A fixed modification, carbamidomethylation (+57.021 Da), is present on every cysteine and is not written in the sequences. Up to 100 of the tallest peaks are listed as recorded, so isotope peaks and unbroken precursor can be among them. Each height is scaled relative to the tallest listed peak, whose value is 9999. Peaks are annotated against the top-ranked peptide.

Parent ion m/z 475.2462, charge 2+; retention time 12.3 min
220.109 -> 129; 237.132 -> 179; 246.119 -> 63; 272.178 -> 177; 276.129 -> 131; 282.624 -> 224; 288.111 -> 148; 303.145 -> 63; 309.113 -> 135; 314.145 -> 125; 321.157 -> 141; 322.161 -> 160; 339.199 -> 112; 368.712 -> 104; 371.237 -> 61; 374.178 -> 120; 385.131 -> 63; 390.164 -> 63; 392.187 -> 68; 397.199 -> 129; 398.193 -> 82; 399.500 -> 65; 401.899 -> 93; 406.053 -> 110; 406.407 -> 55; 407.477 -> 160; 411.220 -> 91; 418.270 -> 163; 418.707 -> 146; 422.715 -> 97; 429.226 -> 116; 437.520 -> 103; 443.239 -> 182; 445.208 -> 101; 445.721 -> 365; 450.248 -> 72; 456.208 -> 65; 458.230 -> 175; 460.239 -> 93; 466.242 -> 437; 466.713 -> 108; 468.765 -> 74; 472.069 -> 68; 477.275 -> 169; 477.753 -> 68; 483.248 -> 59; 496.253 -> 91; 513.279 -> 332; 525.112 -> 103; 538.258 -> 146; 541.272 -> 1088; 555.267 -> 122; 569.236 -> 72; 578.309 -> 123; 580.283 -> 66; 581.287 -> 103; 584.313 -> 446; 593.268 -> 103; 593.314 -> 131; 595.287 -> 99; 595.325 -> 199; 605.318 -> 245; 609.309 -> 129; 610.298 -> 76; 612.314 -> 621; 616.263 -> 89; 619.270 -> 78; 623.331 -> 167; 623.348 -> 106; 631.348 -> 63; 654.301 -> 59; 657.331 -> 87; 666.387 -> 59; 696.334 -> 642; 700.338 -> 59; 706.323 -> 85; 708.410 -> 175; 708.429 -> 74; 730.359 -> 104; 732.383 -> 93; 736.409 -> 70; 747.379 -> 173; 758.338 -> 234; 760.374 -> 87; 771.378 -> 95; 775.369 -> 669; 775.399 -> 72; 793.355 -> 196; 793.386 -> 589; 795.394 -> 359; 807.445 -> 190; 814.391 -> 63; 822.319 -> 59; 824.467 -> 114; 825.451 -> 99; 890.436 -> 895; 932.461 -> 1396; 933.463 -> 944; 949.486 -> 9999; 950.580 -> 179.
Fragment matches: y4 at 538.258; y5 +A at 609.309; y6 +S at 696.334; y7 +P at 793.386; y7^2+ at 397.199; b5 at 541.272; b6 +A at 612.314; b7 +Y at 775.369; y2-NH3 at 321.157; y3-NH3 at 392.187; b2-NH3 at 237.132; b6-NH3 at 595.287; b7-NH3 at 758.338; a5 at 513.279; a6 at 584.313; a7 at 747.379; precursor-H2O^2+ at 466.242; precursor at 949.486; int. PSAEA at 456.208; int. PSAEAY at 619.270
Shortlist:
1. RPSAEAYR | 0.99
Molecular formula: C40H64N14O13
Monoisotopic mass: 948.4777 Da
Precursor mass error: +0.1 ppm
Share of listed intensity explained: 57%
Organism: Caulobacter vibrioides
Neutral mass: 948.478 Da
Residues the ladder does not order: none

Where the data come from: Species: Caulobacter vibrioides NA1000. Experimental condition: strain: NA1000; material: whole cells. Cleaved with trypsin. Data acquired on timsTOF Pro.